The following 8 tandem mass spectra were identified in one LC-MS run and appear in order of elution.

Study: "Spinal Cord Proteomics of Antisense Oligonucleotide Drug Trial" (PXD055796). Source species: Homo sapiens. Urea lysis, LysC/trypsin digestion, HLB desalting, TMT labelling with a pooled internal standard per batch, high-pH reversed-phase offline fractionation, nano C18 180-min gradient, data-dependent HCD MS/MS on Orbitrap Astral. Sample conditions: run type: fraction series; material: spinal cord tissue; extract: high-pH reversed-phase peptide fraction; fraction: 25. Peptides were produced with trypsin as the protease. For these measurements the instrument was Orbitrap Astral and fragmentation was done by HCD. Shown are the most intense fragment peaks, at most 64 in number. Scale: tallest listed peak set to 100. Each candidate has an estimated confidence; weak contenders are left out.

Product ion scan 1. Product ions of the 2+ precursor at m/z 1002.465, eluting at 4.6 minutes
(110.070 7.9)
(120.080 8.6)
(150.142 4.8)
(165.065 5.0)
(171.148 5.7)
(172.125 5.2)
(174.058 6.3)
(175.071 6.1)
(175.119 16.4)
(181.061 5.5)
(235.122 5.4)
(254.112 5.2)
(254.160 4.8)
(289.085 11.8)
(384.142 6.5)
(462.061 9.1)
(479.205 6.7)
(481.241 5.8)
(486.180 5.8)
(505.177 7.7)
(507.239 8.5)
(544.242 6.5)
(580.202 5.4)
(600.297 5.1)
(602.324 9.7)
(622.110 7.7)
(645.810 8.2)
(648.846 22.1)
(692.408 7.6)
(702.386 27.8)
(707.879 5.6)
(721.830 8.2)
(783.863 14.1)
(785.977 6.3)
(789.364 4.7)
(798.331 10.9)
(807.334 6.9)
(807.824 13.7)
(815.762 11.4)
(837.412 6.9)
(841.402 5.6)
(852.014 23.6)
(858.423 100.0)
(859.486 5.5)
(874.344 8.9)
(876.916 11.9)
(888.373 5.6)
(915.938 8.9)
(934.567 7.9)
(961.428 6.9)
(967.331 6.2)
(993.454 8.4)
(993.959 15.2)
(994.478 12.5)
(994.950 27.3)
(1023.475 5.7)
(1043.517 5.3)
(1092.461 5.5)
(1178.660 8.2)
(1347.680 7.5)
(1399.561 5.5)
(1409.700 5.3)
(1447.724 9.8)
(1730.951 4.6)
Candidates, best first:
#1 [Acetyl]-MDSFGQPRPEDNQSVVR - very likely
Source protein: Islet cell autoantigen 1-like protein (ICA1L, Q8NDH6)
Protein positions: 1-17
Species: Homo sapiens
Precursor neutral mass: 2002.915 Da
Assigned peaks:
* 120.080 = imm F
* 174.058 = b1
* 175.119 = y1
* 254.160 = PR internal
* 289.085 = b2
* 505.177 = b4-H2O
* 580.202 = b5
* 648.846 = y11++
* 702.386 = y6
* 807.334 = b14-H2O++
* 807.824 = b14-NH3++
* 858.423 = y15++
* 915.938 = y16++
* 961.428 = b8
* 993.454 = parent-H2O++
* 993.959 = parent-NH3++
* 1043.517 = y9
* 1399.561 = b12-NH3

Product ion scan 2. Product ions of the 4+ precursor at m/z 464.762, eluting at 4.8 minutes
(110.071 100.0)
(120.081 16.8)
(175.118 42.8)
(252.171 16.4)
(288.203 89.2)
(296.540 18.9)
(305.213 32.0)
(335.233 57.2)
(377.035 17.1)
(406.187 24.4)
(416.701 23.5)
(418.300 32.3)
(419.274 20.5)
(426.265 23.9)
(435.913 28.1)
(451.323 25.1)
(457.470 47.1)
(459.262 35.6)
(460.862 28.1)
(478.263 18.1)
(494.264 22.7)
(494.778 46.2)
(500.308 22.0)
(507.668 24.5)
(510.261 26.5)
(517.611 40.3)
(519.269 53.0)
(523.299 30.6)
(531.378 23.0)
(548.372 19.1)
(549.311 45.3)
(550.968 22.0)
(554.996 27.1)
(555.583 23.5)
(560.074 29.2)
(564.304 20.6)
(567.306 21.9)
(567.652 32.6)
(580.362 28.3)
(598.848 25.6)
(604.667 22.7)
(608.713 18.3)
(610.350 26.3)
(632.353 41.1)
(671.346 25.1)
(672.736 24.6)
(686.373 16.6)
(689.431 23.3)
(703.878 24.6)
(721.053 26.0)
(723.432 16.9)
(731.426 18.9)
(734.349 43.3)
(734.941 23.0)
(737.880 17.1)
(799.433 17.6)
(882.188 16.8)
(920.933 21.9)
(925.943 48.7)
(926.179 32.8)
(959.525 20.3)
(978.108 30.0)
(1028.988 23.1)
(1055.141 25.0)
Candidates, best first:
#1 [TMTpro]-SFALHGAHVILAC[Carbamidomethyl]R - near certain
Source protein: WW domain-containing oxidoreductase (WWOX, Q9NZC7)
Protein positions: 143-156
Species: Homo sapiens
Precursor neutral mass: 1855.019 Da
Assigned peaks:
* 110.071 = imm H
* 120.081 = imm F
* 175.118 = y1
* 305.213 = whole tag
* 406.187 = y3
* 459.262 = b6++
* 494.778 = b7++
* 519.269 = y4
* 567.306 = y10++
* 610.350 = b3
* 632.353 = y5
* 723.432 = b4
* 731.426 = y6

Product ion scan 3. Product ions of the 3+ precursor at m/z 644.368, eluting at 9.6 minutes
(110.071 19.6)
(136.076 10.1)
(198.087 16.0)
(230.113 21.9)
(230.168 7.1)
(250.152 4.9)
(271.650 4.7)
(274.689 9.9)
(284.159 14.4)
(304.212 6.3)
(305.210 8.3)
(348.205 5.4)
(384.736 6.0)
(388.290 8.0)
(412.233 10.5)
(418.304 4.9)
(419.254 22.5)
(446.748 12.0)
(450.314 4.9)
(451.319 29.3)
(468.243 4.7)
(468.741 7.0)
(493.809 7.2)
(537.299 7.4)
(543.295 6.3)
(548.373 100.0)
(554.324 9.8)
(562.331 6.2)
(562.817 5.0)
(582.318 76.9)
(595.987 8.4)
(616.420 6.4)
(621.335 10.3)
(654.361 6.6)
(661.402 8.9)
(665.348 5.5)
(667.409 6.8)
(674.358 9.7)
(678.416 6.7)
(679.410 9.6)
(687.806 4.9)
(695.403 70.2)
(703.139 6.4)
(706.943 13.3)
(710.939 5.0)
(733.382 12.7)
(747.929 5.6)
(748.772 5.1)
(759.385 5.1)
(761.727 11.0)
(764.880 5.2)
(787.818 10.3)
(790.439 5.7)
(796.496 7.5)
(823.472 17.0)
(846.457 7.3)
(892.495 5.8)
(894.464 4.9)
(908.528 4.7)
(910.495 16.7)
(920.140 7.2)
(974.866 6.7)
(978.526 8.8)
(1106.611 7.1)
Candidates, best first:
#1 [TMTpro]-NYIQSLTQMPK[TMTpro] - near certain
Source protein: Mitogen-activated protein kinase 14 (MAPK14, Q16539)
Protein positions: 257-267
Species: Homo sapiens
Precursor neutral mass: 1930.082 Da
Assigned peaks:
* 136.076 = imm Y
* 230.113 = TQ internal
* 274.689 = y2++
* 419.254 = b1
* 451.319 = y1
* 548.373 = y2
* 554.324 = a2
* 582.318 = b2
* 661.402 = y3-H2O
* 667.409 = a3
* 679.410 = y3
* 695.403 = b3
* 747.929 = y10-H2O++
* 790.439 = y4-NH3
* 823.472 = b4
* 892.495 = b5-H2O
* 908.528 = y5
* 910.495 = b5
* 1106.611 = b7-H2O

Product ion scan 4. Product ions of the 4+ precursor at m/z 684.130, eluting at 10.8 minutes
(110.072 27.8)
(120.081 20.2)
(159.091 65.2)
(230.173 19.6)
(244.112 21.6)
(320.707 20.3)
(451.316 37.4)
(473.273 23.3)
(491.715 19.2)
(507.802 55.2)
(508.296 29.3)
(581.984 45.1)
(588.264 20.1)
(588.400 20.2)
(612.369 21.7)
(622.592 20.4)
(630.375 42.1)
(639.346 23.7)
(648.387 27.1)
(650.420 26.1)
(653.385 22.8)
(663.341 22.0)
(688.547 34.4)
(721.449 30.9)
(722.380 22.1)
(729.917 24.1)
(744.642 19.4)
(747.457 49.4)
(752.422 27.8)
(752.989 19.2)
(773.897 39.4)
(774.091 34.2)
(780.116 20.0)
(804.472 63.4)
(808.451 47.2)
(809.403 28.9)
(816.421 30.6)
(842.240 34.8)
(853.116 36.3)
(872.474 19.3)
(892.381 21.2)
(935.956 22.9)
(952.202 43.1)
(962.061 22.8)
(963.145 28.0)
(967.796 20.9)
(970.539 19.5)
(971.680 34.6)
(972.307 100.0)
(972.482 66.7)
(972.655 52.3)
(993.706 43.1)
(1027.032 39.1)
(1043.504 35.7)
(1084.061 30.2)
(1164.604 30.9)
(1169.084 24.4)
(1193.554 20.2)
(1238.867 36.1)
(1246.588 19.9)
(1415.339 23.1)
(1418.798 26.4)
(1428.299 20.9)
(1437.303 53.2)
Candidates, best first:
#1 [TMTpro]-LETVGWQLNLQMAHSAQAK[TMTpro] - near certain
Source protein: COMM domain-containing protein 10 (COMMD10, Q9Y6G5)
Protein positions: 134-152
Species: Homo sapiens
Precursor neutral mass: 2732.491 Da
Assigned peaks:
* 110.072 = imm H
* 159.091 = imm W
* 451.316 = y1
* 473.273 = y6++
* 581.984 = y13+++
* 630.375 = b3-H2O
* 648.387 = b3
* 650.420 = y3
* 721.449 = y4
* 747.457 = b4
* 804.472 = b5
* 808.451 = y12++
* 872.474 = y13++

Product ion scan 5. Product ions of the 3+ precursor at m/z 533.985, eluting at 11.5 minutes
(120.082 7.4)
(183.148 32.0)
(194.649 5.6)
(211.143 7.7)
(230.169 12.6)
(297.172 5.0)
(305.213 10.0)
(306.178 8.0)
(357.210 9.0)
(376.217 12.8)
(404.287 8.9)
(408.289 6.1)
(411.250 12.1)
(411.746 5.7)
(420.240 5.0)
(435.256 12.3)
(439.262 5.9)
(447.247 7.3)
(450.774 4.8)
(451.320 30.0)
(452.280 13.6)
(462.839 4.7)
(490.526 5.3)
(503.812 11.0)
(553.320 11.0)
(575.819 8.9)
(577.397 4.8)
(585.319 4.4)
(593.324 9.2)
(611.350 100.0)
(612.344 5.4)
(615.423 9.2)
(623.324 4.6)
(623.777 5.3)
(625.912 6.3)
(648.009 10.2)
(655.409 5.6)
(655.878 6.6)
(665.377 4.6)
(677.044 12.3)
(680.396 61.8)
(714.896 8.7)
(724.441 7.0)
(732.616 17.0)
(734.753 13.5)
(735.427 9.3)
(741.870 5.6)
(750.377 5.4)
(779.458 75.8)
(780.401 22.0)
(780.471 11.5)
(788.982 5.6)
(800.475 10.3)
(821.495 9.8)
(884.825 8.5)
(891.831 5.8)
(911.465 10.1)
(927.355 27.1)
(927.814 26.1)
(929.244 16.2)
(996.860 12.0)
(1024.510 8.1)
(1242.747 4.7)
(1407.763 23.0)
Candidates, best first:
#1 [TMTpro]-FLDVPLC[Carbamidomethyl]K[TMTpro] - near certain
Source protein: Folate receptor beta (FOLR2, P14207)
Protein positions: 123-130
Species: Homo sapiens
Precursor neutral mass: 1598.933 Da
Assigned peaks:
* 120.082 = imm F
* 305.213 = whole tag
* 306.178 = y2++
* 411.250 = y4++
* 451.320 = y1
* 452.280 = b1
* 611.350 = y2
* 680.396 = b3
* 724.441 = y3
* 779.458 = b4
* 800.475 = parent++
* 821.495 = y4

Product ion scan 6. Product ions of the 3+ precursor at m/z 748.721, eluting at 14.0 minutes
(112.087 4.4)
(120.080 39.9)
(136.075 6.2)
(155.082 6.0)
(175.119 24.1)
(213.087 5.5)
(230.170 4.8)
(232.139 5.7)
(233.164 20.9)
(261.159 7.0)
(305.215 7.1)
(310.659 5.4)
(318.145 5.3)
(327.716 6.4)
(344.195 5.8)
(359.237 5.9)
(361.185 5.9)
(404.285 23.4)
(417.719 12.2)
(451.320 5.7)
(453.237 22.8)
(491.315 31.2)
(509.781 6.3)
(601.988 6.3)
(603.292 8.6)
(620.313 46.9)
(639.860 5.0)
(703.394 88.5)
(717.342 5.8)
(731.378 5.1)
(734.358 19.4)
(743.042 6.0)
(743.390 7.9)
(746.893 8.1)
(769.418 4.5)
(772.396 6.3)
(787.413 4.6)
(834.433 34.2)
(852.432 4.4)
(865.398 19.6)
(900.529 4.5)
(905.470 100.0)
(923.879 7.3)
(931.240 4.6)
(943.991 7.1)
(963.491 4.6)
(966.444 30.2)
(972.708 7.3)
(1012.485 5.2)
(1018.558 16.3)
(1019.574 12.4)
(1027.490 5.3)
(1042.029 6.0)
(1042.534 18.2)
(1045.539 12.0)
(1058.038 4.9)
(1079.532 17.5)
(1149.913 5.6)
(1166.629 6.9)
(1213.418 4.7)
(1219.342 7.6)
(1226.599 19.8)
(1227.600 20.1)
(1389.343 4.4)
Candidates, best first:
#1 [TMTpro]-VSPDMAIFITMNPGYAGR - near certain
Source protein: Cytoplasmic dynein 1 heavy chain 1 (DYNC1H1, Q14204)
Protein positions: 2008-2025
Species: Homo sapiens
Precursor neutral mass: 2243.141 Da
Assigned peaks:
* 112.087 = imm R-NH3
* 120.080 = imm F
* 136.075 = imm Y
* 155.082 = PG internal
* 175.119 = y1
* 213.087 = PD internal
* 232.139 = y2
* 233.164 = IF-CO internal
* 261.159 = IF internal
* 305.215 = whole tag
* 310.659 = y6++
* 318.145 = PGY internal
* 404.285 = b1
* 491.315 = b2
* 603.292 = y6-NH3
* 620.313 = y6
* 703.394 = b4
* 734.358 = y7
* 743.042 = parent-NH3+++
* 834.433 = b5
* 865.398 = y8
* 905.470 = b6
* 966.444 = y9
* 1018.558 = b7
* 1079.532 = y10
* 1226.599 = y11
* 1227.600 = y11 M+1

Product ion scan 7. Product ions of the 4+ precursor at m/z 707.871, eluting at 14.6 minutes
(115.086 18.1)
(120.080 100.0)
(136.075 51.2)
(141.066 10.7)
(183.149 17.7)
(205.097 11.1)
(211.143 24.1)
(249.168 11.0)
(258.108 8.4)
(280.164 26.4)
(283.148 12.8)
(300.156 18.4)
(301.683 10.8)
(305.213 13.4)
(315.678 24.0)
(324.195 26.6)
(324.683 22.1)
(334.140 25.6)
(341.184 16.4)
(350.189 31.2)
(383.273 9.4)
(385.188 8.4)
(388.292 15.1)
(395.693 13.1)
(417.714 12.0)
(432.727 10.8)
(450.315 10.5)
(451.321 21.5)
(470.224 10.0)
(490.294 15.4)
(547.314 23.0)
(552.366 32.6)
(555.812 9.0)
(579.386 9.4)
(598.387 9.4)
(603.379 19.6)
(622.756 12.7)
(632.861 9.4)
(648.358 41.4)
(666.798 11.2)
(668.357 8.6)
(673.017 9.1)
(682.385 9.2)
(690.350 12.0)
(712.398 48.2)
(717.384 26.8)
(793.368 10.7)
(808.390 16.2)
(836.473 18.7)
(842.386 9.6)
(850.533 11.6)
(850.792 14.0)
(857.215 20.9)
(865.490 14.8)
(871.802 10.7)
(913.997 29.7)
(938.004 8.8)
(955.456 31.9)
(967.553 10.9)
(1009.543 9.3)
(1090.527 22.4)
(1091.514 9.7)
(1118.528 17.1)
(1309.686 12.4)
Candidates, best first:
#1 [TMTpro]-GQGTC[Carbamidomethyl]FYFGELPLSLAAC[Carbamidomethyl]TK[TMTpro] - near certain
Source protein: Transient receptor potential cation channel subfamily V member 2 (TRPV2, Q9Y5S1)
Protein positions: 201-220
Species: Homo sapiens
Precursor neutral mass: 2827.455 Da
Assigned peaks:
* 120.080 = imm F
* 136.075 = imm Y
* 300.156 = GEL internal
* 305.213 = whole tag
* 334.140 = FGE internal
* 451.321 = y1
* 490.294 = b2
* 547.314 = b3
* 552.366 = y2
* 632.861 = y9++
* 648.358 = b4
* 712.398 = y3
* 808.390 = b5
* 836.473 = y5-H2O
* 955.456 = b6
* 967.553 = y6
* 1090.527 = a7
* 1118.528 = b7

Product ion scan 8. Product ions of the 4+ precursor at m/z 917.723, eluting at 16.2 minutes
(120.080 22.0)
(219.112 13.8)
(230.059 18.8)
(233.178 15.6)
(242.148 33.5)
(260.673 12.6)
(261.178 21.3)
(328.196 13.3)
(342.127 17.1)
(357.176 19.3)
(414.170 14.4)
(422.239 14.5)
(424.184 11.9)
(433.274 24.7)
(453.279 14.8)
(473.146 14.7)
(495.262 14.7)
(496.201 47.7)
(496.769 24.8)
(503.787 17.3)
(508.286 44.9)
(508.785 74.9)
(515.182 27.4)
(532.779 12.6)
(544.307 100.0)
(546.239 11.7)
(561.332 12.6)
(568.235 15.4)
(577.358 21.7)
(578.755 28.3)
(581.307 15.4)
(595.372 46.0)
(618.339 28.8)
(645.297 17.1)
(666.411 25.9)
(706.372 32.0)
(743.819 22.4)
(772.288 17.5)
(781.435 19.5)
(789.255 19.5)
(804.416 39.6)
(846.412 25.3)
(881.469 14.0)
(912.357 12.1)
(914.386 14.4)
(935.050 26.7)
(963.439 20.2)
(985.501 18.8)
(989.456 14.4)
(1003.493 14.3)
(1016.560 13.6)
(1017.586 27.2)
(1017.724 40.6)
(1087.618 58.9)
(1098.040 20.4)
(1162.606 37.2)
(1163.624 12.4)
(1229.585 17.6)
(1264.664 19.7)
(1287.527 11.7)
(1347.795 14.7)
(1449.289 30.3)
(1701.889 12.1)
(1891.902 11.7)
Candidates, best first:
#1 [TMTpro]-QQQDLVAFLQLVGC[Carbamidomethyl]SLQGGC[Carbamidomethyl]PGPEDAGSK[TMTpro] - very likely
Source protein: Gasdermin-E (GSDME, O60443)
Protein positions: 352-380
Species: Homo sapiens
Precursor neutral mass: 3666.863 Da
Assigned peaks:
* 120.080 = imm F
* 260.673 = y2-H2O++
* 342.127 = PED internal
* 357.176 = QDL internal
* 433.274 = b1
* 495.262 = y7-H2O++
* 496.201 = PGPED internal
* 532.779 = y8++
* 544.307 = b2-NH3
* 561.332 = b2
* 577.358 = y3-H2O
* 581.307 = y9++
* 595.372 = y3
* 666.411 = y4
* 781.435 = y5
* 804.416 = b4
* 1016.560 = b6
* 1087.618 = b7